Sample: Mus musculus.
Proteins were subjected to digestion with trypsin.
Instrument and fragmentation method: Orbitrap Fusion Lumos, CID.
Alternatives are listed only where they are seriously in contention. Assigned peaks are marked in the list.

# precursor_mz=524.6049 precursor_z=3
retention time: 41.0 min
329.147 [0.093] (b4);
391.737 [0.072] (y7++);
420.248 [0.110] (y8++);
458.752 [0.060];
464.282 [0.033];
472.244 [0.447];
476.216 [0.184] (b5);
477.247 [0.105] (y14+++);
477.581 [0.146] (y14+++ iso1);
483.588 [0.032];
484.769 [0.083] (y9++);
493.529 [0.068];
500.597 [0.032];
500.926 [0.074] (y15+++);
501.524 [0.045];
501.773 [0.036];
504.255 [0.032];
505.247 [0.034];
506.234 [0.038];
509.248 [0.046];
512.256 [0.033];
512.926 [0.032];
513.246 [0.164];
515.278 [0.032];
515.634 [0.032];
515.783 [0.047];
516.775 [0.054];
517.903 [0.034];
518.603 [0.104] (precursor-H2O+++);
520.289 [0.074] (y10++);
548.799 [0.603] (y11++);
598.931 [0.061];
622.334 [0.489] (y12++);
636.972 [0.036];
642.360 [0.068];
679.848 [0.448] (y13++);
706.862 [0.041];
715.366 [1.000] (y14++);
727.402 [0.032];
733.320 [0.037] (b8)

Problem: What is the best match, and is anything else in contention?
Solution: AAADFGAEGSPRPLGR (secure)